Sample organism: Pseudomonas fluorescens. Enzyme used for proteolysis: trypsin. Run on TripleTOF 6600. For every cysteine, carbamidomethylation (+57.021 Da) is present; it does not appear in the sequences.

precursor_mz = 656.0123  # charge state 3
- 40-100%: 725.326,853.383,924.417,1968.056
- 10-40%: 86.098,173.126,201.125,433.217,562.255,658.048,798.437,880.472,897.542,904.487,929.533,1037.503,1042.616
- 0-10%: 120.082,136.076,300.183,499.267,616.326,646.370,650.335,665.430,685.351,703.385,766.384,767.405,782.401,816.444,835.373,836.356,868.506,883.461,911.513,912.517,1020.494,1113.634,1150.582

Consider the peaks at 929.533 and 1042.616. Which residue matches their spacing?
Subtraction gives 113.083, which matches the residue mass of leucine or isoleucine (L/I) (113.084).

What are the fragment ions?
y4 433.217, y5 +E 562.255, y6 +Y 725.326, y7 +Q 853.383, y8 +A 924.417, y9 +I 1037.503, y10 +I 1150.582, y16^2 883.461, b2 +SL 201.125, b6 616.326, b8 +SL 816.444, b9 +I 929.533, b10 +I 1042.616, b11 +A 1113.634, y7-18 835.373, y7-17 836.356, y9-17 1020.494, b7-18 685.351, b8-18 798.437, b9-18 911.513, b9-17 912.517, a2 173.126, parent-17^3 650.335, imm. L/I 86.098, imm. Y 136.076

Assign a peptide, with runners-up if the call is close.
{"SLVSQTSLIIAQYESGNR": 0.99}